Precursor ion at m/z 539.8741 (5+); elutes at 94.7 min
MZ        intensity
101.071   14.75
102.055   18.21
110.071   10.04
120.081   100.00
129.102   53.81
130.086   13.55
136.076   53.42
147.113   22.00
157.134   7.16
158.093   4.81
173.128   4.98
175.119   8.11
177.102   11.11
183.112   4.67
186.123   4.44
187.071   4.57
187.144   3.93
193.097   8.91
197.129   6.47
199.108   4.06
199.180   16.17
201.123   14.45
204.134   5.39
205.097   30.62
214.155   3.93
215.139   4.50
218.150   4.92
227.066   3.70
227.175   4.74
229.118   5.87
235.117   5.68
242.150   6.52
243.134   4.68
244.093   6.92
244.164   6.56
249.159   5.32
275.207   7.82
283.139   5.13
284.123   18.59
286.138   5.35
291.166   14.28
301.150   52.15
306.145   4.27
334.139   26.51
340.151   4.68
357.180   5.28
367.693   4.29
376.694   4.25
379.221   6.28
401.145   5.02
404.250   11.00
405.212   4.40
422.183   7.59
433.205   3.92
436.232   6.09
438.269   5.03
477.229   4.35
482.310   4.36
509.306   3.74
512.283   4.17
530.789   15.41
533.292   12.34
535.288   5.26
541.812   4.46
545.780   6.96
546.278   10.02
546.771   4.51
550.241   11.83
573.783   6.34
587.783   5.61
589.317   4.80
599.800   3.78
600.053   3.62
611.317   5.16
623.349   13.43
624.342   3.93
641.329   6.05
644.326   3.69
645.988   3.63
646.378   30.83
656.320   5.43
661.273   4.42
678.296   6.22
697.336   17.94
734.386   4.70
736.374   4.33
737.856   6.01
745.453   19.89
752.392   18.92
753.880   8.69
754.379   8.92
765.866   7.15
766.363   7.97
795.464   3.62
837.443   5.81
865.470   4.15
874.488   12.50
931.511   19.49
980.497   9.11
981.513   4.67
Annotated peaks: y1-H2O at 129.102, immonium Y at 136.076, b3 at 301.150, y1 at 147.113, y6 at 752.392, b3-NH3 at 284.123, immonium E at 102.055, immonium Q at 101.071, y1-NH3 at 130.086, y5 at 623.349, immonium H at 110.071, y8 at 980.497, y2 at 275.207, y9-H2O++ at 545.780, b13++ at 737.856, b12++ at 656.320, b3-H2O at 283.139, y3 at 438.269, y6-H2O at 734.386, b2 at 186.123, internal YLQ at 405.212, y6-H2O++ at 367.693, y7 at 865.470, y4 at 509.306
Top candidate: KGDPHEM[Oxidation]KITSAYLQDIENAYKK (very high)
Modifications: oxidation on M7
Formula: C118H187N31O39S
Matched intensity: 34%
Protein match: NADH dehydrogenase [ubiquinone] 1 alpha subcomplex subunit 10, mitochondrial (NDUFA10, O95299)
Position in protein: 221-243
Observed mass: 2694.334 Da
Order taken from the database: K1-G2, P4-A12, L14-Q15

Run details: The sample was obtained from Homo sapiens. Recorded for this sample: strain: primary erythroid progenitor (CFU-E) cells; material: whole cell lysate; clinical group: healthy donor; treatment: unstimulated, growth factor deprived; method: label-free LC-MS/MS, Q Exactive. The protease here was trypsin. Fragmented by HCD.